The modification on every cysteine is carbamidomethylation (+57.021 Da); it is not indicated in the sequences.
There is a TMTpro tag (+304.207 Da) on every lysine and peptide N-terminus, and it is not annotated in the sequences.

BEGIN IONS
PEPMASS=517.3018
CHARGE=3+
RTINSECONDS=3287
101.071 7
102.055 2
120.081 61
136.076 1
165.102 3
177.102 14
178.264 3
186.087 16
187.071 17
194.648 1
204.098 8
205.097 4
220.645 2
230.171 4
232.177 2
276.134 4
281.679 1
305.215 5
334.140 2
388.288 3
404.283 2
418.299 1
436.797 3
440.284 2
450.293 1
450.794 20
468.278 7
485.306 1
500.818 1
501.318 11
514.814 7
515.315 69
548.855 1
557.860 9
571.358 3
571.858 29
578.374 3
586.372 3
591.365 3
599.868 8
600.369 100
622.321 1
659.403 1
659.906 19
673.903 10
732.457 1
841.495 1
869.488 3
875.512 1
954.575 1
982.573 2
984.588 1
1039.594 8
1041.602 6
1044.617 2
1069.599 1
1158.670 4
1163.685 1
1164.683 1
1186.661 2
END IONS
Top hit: YKELGFQG
Certainty: 99%
Modifications: only the fixed ones
Molecular formula: C60[13C]14H114N12[15N]4O19
Calculated monoisotopic mass: 1548.8797 Da
Error: +2.5 ppm
Intensity explained: 74%
Cleavages seen: 6 of 7
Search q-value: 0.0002
Neutral mass: 1548.884 Da
Order not fixed by the main ion series: Q7-G8
Ions assigned:
Imm-Q: 101.071
Imm-E: 102.055
Imm-F: 120.081
Imm-Y: 136.076
int GF-CO: 177.102
y2-H2O: 186.087
y2-NH3: 187.071
y2: 204.098
int GF: 205.097
int FQ: 276.134
intact tag: 305.215
y3-NH3: 334.140
a1: 440.284
b2++: 450.794
b1: 468.278
b3++: 515.315
b4++: 571.858
b5-H2O++: 591.365
b5++: 600.369
b6++: 673.903
int KELG: 732.457

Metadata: The sample was sourced from Mus musculus. Sample details: material: heart. The protease here was trypsin. The instrument was Orbitrap Fusion Lumos, and the fragmentation method was HCD.